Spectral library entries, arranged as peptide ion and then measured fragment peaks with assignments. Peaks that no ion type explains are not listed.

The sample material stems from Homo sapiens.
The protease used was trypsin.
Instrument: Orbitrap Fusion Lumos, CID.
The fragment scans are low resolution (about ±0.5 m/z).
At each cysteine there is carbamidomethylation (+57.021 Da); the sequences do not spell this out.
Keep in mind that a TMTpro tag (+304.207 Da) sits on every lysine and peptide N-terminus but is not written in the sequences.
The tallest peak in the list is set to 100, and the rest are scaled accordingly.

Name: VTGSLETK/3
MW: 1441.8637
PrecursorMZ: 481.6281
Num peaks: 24
276.91 20 y2++
341.36 17 y3++
373.04 41 b5-H2O++
381.94 32 b5++
404.44 11 b1
432.43 11 y5-H2O++
446.41 100 b6++
451.43 82 y1
452.37 15 y1 M+1
460.91 9 y6-H2O++
469.65 79 y6++
496.81 90 b7++
505.34 6 b2
552.41 67 y2
553.35 15 y2 M+1
562.38 16 b3
649.34 84 b4
650.29 25 b4 M+1
681.34 14 y3
682.29 5 y3 M+1
762.40 80 b5
763.34 29 b5 M+1
891.35 11 b6
892.36 5 b6 M+1
Assignment confidence: high, 99%

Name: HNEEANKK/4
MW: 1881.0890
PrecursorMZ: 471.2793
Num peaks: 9
278.62 32 b2++
343.12 63 b3++
407.65 62 b4++
442.23 86 b1
451.26 92 y1
452.28 17 y1 M+1
534.75 85 y4++
599.26 100 y5++
663.87 16 y6++
Assignment confidence: high, 99%